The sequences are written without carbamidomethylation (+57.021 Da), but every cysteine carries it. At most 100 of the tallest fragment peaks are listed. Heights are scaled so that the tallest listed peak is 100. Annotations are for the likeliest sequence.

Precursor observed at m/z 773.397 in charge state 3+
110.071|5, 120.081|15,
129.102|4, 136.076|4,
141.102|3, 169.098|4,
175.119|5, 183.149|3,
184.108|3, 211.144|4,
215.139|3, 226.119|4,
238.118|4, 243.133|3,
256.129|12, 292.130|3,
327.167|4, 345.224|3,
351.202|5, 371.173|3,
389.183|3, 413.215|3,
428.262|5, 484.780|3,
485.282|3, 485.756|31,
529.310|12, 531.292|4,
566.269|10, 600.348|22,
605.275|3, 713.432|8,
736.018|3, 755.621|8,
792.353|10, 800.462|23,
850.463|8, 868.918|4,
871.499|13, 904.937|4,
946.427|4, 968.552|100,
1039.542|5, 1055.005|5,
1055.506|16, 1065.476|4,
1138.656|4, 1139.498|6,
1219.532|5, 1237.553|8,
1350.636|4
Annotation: Imm-F = 120.081, PA-CO internal = 141.102, PA internal = 169.098, y1 = 175.119, LP-CO internal = 183.149, LP internal = 211.144, b3-H2O = 238.118, b3 = 256.129, SFG internal = 292.130, b4 = 327.167, FGSP internal = 389.183, y4 = 428.262, y10²⁺ = 484.780, y10²⁺ iso1 = 485.282, y5 = 529.310, y6 = 600.348, y7 = 713.432, b9 = 792.353, y8 = 800.462, y9 = 871.499, b11 = 946.427, y10 = 968.552, y12 = 1138.656, b14-H2O = 1219.532, b14 = 1237.553, b15 = 1350.636
Top hit: SPAASSFGSPGFSGLPASLATGPVR - 99%
Elemental formula: C103H160N28O33; Calculated mass: 2317.1703 Da; Neutral mass: 2317.169 Da; Residues whose order the peaks leave open: S1-A3, S5-S9, P10-G11, F12-S13, G22-V24

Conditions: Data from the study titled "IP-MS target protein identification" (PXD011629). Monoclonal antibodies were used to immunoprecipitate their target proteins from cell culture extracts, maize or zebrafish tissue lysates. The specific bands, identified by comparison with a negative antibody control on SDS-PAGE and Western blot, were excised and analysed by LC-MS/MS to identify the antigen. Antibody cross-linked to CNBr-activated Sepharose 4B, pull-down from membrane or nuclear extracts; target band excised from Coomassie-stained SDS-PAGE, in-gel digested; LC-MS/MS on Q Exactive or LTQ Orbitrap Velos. Experimental condition: material: SDS-PAGE gel band of immunoprecipitate; treatment: immunoprecipitation with monoclonal antibody; extract: antibody pull-down, in-gel digest. Peptides were produced with trypsin as the protease. Frag. method: HCD.